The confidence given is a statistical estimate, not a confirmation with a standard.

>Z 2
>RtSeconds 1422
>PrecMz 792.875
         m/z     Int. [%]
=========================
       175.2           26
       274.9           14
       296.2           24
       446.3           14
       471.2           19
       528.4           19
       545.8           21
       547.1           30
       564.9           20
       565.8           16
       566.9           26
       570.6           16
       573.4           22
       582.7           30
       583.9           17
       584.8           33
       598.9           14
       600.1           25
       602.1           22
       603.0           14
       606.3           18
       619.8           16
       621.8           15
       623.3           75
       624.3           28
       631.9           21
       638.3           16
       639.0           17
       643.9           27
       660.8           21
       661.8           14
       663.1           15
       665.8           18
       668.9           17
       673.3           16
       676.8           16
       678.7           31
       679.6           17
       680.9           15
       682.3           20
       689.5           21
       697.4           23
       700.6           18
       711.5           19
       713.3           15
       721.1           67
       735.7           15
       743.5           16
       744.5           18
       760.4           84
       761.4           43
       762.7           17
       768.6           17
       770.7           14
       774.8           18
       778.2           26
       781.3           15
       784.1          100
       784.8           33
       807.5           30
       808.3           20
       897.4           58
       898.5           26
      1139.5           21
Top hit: SGPGFNKHHGGGGGYR
Match probability: 99%
Bonds covered: 7 of 15
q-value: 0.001
Residues the ladder does not order: S1-G2, P3-G4, N6-K7, G10-Y15
Assignments: 784.1 = prec-H2O++, 760.4 = y8, 623.3 = y7, 721.1 = y14++, 897.4 = y9, 761.4 = y8 13C, 624.3 = y7 13C, 643.9 = y12++, 898.5 = y9 13C, 175.2 = y1, 1139.5 = y11, 446.3 = b5

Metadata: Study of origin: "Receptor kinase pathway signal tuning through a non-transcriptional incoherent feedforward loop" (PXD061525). Derived from Arabidopsis thaliana. The study asks how CLE45 peptide signalling through the receptor kinase BAM3 regulates its downstream effector MAKR5 in Arabidopsis vascular development. MAKR5-GFP was immunoprecipitated from wild-type or bam3-2 backgrounds after mock or CLE45 treatment in three experiments (roots, seedlings, VISUAL-assay cotyledons). Interactors and MAKR5 phosphorylation were analysed by LC-MS/MS. Sample details: treatment: CLE45 peptide; material: seedlings; dose: 20 nM; time: 2 h treatment; extract: anti-GFP immunoprecipitate, MAKR5 gel band 60-100 kDa. Digestion of the proteins employed trypsin. The data come from Orbitrap Fusion. Expect fragment mass errors of up to 0.5 m/z.